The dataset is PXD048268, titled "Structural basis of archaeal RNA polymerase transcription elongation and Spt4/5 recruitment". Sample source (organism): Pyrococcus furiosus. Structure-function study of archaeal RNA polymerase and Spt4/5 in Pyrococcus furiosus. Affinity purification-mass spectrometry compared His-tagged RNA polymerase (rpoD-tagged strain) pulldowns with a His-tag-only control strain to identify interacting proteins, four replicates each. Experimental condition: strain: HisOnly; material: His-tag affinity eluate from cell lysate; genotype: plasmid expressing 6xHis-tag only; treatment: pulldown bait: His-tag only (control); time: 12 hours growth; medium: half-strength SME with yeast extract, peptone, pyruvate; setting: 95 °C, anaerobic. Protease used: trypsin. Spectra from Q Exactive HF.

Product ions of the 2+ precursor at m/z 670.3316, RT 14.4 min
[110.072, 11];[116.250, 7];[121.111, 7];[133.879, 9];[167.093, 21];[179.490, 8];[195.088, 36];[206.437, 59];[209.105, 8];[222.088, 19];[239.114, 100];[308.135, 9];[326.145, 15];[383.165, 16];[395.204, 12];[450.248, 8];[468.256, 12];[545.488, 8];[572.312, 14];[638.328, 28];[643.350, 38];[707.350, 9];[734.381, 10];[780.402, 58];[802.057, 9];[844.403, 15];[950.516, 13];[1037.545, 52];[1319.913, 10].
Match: THSGIHAGSM(+15.99)GLR
Est. probability: 0.90
Modifications: oxidation on M10 | Chemical formula: C54H90N20O18S | Calculated mass: 1338.6463 Da | Mass error: +1.8 ppm | Matched intensity: 54% | Backbone bonds with an ion: 5 of 12 | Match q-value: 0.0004 | Protein match: Calcineurin-like phosphoesterase domain-containing protein (PF0282, Q8U415) | Measured neutral mass: 1338.649 Da | Residues whose order the peaks leave open: T1-H2, A7-R13
Annotation: 110.07 = imm H, 239.11 = b2, 308.14 = b3-H2O, 326.15 = b3, 383.17 = b4, 395.20 = int(HSGI), 572.31 = y6-CH4SO, 638.33 = prec-CH4SO++, 643.35 = y7-CH4SO, 707.35 = y7, 844.40 = y8, 950.52 = y10-CH4SO, 1037.55 = y11-CH4SO